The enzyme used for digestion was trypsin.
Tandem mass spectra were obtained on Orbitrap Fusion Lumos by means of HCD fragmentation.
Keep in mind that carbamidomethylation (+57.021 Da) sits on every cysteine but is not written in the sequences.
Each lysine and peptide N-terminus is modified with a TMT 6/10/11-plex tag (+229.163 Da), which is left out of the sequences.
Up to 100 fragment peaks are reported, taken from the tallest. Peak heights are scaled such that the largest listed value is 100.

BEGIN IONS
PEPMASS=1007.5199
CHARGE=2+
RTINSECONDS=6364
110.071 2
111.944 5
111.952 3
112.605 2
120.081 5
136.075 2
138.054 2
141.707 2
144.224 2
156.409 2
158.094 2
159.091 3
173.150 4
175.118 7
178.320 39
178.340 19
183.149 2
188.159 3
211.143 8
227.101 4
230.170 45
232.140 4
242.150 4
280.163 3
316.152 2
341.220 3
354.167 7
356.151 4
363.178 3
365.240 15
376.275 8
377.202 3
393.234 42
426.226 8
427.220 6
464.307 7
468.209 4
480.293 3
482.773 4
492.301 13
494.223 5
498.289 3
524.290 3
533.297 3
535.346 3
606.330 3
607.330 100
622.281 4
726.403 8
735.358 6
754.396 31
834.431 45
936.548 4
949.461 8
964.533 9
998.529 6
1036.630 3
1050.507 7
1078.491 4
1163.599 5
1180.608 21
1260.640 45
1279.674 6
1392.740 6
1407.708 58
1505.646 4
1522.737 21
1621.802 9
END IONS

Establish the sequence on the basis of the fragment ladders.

Given a precursor m/z of 1007.5199 and a charge of 2+, the neutral mass equals 2013.025 Da.

y ladder, starting at 19.018 for water plus a proton, read from the C-terminus:
y1 175.118: +156.100 = R
y2 232.140: +57.022 = G
y3 363.178: +131.038 = M
y4 494.223: +131.045 = M
y5 622.281: +128.058 = Q
y6 735.358: +113.077 = L/I
y7 834.431: +99.073 = V
y8 949.461: +115.030 = D
y9 1050.507: +101.046 = T
y10 1163.599: +113.092 = L/I
y11 1260.640: +97.041 = P
y12 1407.708: +147.068 = F
y13 1522.737: +115.029 = D
y14 1621.802: +99.065 = V
Subtract the last y ion from the whole peptide (MH+): 392.23 = Y with the terminal +229.16

b series, N-terminal end first, starting from the mass of a proton (1.007):
b1 393.234: +392.227 = Y with the terminal +229.16
b2 492.301: +99.067 = V
b3 607.330: +115.029 = D
b4 754.396: +147.066 = F
b6 964.533: +210.137 = a gap that could be L/I + P
b8 1180.608: +216.075 = a gap that could be D + T, or E + S
b9 1279.674: +99.066 = V

For the matched peptide, YVDFPITDVLQMMGR, the calculated mass is 2013.027 Da. The ladders do not distinguish L from I.

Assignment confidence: high
Peak annotations: 175.118 [y1]; 232.140 [y2]; 363.178 [y3]; 494.223 [y4]; 622.281 [y5]; 735.358 [y6]; 834.431 [y7]; 949.461 [y8]; 1050.507 [y9]; 1163.599 [y10]; 1260.640 [y11]; 1407.708 [y12]; 1522.737 [y13]; 1621.802 [y14]; 393.234 [b1]; 492.301 [b2]; 607.330 [b3]; 754.396 [b4]; 964.533 [b6]; 1180.608 [b8]; 1279.674 [b9]; 158.094 [y1-NH3]; 365.240 [a1]; 464.307 [a2]; 726.403 [a4]; 183.149 [internal PI-CO]; 211.143 [internal PI]; 242.150 [internal LQ]; 316.152 [internal TDV]; 341.220 [internal VLQ]; 427.220 [internal PITD]; 120.081 [imm(F)]; 136.075 [imm(Y)]; 230.170 [intact tag]